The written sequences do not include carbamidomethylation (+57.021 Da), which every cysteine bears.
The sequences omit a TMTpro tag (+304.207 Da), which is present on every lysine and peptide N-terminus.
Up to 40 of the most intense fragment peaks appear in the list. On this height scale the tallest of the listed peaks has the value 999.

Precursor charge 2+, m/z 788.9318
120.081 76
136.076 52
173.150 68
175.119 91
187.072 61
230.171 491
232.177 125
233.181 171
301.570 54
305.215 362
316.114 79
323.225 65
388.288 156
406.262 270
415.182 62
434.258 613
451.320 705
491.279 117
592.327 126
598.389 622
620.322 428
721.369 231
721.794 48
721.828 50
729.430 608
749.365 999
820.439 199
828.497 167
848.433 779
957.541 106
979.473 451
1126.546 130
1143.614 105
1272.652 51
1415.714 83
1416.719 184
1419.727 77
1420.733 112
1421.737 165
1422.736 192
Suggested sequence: EGEEVMFK
Probability: 99%
PTMs: only the fixed ones; Chemical formula: C58[13C]14H115N11[15N]4O21S; Matched intensity: 77%; Bonds covered: 7 of 7; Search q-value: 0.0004; Residues the ladder does not order: none
Identified fragments:
y1	451.320
y2	598.389
y3	729.430
y4	828.497
y5	957.541
y7	1143.614
b1	434.258
b2	491.279
b3	620.322
b4	749.365
b5	848.433
b6	979.473
b7	1126.546
a1	406.262
a3	592.327
a4	721.369
a5	820.439
int(GE)	187.072
int(GEE)	316.114
int(GEEV)	415.182
Imm-F	120.081
whole tag	305.215

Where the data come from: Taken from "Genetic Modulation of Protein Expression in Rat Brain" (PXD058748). The specimen is from Rattus norvegicus. Sample details: material: whole brain. Protease for the digest: trypsin. MS/MS on Orbitrap Fusion, fragmentation by HCD.